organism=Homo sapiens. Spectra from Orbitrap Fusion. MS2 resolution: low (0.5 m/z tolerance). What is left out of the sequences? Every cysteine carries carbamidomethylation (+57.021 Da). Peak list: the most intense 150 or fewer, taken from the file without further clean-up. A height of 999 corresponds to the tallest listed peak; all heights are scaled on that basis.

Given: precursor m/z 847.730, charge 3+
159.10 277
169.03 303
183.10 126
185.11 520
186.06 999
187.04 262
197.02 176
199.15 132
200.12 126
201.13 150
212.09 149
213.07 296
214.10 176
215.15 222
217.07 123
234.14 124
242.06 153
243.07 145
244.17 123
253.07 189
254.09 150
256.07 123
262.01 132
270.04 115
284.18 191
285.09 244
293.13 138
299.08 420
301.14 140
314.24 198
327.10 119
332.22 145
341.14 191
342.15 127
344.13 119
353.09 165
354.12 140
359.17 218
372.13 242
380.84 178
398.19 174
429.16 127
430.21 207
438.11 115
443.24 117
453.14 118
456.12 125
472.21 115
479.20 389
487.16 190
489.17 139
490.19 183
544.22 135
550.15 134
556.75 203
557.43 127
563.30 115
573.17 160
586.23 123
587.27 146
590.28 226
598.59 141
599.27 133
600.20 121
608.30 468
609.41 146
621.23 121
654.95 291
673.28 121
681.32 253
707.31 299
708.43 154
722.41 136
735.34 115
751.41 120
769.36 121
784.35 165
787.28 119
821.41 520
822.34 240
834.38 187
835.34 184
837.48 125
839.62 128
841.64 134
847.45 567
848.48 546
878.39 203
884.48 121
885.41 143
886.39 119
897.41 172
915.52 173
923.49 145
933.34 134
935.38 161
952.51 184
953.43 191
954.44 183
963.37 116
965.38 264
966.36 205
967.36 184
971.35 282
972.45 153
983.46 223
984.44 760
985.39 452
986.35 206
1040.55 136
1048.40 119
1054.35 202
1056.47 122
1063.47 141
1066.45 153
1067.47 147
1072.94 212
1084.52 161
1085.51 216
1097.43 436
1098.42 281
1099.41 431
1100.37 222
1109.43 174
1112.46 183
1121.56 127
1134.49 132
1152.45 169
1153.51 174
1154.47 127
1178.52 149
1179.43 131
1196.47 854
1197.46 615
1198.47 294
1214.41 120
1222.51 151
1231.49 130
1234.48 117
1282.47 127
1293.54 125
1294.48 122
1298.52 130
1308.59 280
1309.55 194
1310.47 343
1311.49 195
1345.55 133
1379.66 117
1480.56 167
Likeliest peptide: ANIVAYHDSIM[Oxidation]NPDYNVEFFR[Label:13C(6)15N(4)]
Estimated confidence: very strong, 99%
Alternative assignments: none
Theoretical neutral mass: 2540.1670 Da
Share of listed intensity explained: 34%
Bonds covered: 16 of 20
Organism: Homo sapiens
Measured neutral mass: 2540.168 Da
Order not shown by the fragments: A1-N2, A5-H7, D8-S9
Annotated peaks: b(2)-NH3 (169.03); y(1) (185.11); b(2) (186.06); b(3) (299.08); y(2) (332.22); b(4) (398.19); y(3) (479.20); y(4)-H2O (590.28); y(4) (608.30); y(4) 13C (609.41); b(12)(2+) (673.28); y(5) (707.31); y(5) 13C (708.43); b(7) (769.36); y(6) (821.41); y(6) 13C (822.34); b(9)-H2O (953.43); b(9) (971.35); b(9) 13C (972.45); y(7) (984.44); y(7) 13C (985.39); b(10) (1084.52); y(8) (1099.41); y(8) 13C (1100.37); y(19)(2+) or y(9)-H2O (1178.52); y(9) (1196.47); y(9) 13C (1197.46); b(11) (1231.49); y(10) (1310.47); y(10) 13C (1311.49); b(12) (1345.55)